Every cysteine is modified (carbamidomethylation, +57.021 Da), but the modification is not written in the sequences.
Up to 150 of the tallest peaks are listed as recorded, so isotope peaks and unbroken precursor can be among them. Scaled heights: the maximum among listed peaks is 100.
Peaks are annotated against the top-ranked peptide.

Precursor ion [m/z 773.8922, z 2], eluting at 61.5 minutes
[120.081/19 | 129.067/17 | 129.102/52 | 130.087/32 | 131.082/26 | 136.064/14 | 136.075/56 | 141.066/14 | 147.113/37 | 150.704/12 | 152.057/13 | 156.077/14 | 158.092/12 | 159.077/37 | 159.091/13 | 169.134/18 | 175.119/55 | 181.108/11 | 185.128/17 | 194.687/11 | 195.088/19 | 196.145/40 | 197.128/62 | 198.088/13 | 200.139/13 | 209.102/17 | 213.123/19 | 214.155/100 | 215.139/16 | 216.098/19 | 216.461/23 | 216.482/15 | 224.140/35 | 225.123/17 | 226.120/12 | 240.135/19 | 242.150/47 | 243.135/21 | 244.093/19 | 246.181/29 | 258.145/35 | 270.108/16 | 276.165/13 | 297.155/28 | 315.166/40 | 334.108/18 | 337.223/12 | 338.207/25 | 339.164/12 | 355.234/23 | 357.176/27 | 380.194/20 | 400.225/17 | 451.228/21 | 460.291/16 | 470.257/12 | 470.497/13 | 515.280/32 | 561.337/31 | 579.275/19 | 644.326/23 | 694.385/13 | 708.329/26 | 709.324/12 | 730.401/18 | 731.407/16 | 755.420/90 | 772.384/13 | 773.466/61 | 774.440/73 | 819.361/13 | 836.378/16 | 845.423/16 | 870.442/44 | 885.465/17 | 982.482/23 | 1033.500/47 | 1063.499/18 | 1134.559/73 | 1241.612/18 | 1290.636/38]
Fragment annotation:
  129.102 y1-H2O+
  130.087 y1-NH3+
  147.113 y1+
  214.155 a2+
  224.140 b2-H2O+
  225.123 b2-NH3+
  242.150 b2+
  246.181 y2+
  334.108 internal EGM[Oxidation]
  337.223 b3-H2O+
  338.207 b3-NH3+
  339.164 internal LEN-H2O
  355.234 b3+
  357.176 internal LEN
  515.280 y5-CH4SO+
  579.275 y5+
  644.326 y11-H2O++
  694.385 b6-NH3+
  708.329 y6+
  772.384 y7-CH4SO+
  819.361 y7-NH3+
  836.378 y7+
  885.465 y8-CH4SO+
  1063.499 y9+
Best match: QLLENLQEGM[Oxidation]EVK (prob. 99%)
PTMs: oxidation on M10; Molecular formula: C65H111N17O24S; Share of listed intensity explained: 31%; Backbone bonds with an ion: 8 of 12; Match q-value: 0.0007; From protein: 30S ribosomal protein S1 (rpsA, B4ET27)

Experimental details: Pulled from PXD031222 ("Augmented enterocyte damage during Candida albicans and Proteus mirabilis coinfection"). The study's record names Candida albicans and Proteus mirabilis HI4320. Proteolysis: trypsin. For these measurements the instrument was Q Exactive HF.